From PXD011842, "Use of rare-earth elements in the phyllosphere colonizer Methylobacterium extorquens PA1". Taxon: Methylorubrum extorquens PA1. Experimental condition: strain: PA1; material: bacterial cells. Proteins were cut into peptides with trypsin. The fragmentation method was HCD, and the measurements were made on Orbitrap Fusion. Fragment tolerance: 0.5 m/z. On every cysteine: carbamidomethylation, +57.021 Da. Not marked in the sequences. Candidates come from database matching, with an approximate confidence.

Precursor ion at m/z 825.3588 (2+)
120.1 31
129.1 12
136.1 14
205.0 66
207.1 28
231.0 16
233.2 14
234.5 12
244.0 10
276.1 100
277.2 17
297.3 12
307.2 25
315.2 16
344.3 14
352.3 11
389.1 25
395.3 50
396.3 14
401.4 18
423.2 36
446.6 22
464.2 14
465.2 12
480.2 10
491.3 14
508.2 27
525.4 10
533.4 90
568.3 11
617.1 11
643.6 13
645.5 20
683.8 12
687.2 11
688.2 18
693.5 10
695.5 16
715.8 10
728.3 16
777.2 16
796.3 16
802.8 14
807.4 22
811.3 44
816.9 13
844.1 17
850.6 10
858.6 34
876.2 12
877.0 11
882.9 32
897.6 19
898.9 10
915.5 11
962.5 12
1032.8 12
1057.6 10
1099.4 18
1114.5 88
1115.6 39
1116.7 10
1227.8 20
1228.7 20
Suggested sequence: FGAFIGCSNYPECK [0.99]
Modified residues: only the fixed ones; Chemical formula: C73H104N18O22S2; Precursor mass error: +1.0 ppm; Bonds covered: 8 of 13; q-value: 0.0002; Organism: Methylorubrum extorquens
Peak identities:
136.1 imm. Y
205.0 b2
276.1 b3
307.2 y2
395.3 a4
423.2 b4
533.4 y4
688.2 y11^2
897.6 y7
1057.6 y8
1114.5 y9
1115.6 y9 iso1
1227.8 y10